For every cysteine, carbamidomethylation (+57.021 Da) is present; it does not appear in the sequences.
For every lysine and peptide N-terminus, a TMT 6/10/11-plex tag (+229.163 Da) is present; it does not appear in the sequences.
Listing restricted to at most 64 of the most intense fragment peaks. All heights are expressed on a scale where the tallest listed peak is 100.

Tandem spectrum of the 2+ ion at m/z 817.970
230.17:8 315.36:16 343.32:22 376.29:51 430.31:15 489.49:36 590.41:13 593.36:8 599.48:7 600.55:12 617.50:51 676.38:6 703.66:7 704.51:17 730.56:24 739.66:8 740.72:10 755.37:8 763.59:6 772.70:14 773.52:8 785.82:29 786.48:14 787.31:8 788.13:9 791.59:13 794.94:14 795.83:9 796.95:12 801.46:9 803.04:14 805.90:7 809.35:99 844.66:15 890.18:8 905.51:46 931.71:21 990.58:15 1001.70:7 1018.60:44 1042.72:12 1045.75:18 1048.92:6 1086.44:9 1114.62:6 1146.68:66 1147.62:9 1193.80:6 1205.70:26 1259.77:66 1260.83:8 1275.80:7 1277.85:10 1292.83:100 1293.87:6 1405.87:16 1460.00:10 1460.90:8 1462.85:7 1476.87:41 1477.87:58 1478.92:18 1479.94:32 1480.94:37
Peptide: ISCNSNIQIK
Confidence in the match: almost certain
PTMs: only the fixed ones
Calculated monoisotopic mass: 1633.9227 Da
Explained intensity: 64%
Bonds covered: 9 of 9
Protein match: Nuclear pore complex protein Nup205 (NUP205, Q92621)
Organism: Homo sapiens
Measured neutral mass: 1633.925 Da
Stretches of unproven order: none
Peak labels: 315.36 [a1]; 343.32 [b1]; 376.29 [y1]; 430.31 [b2]; 489.49 [y2]; 590.41 [b3]; 599.48 [y3-18]; 600.55 [y3-17]; 617.50 [y3]; 676.38 [a4]; 704.51 [b4]; 730.56 [y4]; 763.59 [a5]; 791.59 [b5]; 809.35 [parent-18^2]; 844.66 [y5]; 905.51 [b6]; 931.71 [y6]; 990.58 [a7]; 1001.70 [b7-17]; 1018.60 [b7]; 1045.75 [y7]; 1146.68 [b8]; 1147.62 [b8 M+1]; 1205.70 [y8]; 1259.77 [b9]; 1260.83 [b9 M+1]; 1275.80 [y9-17]; 1292.83 [y9]; 1293.87 [y9 M+1]

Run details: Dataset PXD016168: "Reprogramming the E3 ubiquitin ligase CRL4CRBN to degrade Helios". Sample species: Homo sapiens. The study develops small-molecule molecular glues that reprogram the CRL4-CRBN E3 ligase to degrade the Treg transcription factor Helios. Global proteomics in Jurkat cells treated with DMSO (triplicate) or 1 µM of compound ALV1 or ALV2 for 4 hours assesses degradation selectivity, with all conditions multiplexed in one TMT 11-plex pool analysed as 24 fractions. Conditions of this sample: run type: fraction series; strain: Jurkat; material: cells; health: T-cell acute lymphoblastic leukemia cell line; time: 4 hours; tmt channels: vehicle (DMSO) x3, ALV1 1 µM, ALV2 1 µM; fraction: 18. The proteins underwent trypsin digestion. Fragmentation was carried out by CID, with Orbitrap Fusion Lumos as the instrument. The fragment scans are low resolution (about ±0.5 m/z).